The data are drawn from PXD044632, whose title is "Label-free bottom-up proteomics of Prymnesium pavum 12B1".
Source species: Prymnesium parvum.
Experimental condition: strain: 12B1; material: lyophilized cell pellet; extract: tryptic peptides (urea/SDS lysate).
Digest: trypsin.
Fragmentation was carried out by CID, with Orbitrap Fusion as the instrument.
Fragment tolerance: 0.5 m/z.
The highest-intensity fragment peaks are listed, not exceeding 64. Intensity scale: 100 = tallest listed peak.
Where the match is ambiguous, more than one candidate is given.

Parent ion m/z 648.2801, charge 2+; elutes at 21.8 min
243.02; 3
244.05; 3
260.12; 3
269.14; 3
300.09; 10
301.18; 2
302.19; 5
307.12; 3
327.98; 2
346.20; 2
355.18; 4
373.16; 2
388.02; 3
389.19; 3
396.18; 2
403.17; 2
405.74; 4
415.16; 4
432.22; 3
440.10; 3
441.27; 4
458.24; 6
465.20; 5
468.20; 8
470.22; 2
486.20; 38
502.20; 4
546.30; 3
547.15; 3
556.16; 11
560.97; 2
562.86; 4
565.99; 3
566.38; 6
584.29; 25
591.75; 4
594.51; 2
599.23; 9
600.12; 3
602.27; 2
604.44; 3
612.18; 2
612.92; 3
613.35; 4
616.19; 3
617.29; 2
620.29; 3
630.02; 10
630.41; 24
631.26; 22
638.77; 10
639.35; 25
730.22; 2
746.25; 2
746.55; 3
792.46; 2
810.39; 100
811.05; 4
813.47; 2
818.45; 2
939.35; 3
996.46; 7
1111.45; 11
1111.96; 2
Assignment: LADGEPM(+15.99)TGTC(+57.02)K
Conf.: highly likely, 90%
Close rivals: LADGEP(+15.99)MTGTC(+57.02)K, less likely, 10%
The site of the modification is ambiguous.
Mods: oxidation on M7 and carbamidomethylation on C11; Calculated monoisotopic mass: 1294.5533 Da; Observed mass: 1294.546 Da; Peptide ends: one end was not made by the enzyme; Residues the ladder does not order: P6-M7, G9-T10, C11-K12
Identified fragments, assuming the first: b3 at 300.09, y2 at 307.12, y7++ at 405.74, a5 at 458.24, y4 at 465.20, b5-H2O at 468.20, y8++ at 470.22, b5 at 486.20, y10++ at 556.16, y5 at 566.38, y11++ at 591.75, precursor-H2O++ at 639.35, b7 at 730.22, y7 at 810.39, y8 at 939.35, y9 at 996.46, y10 at 1111.45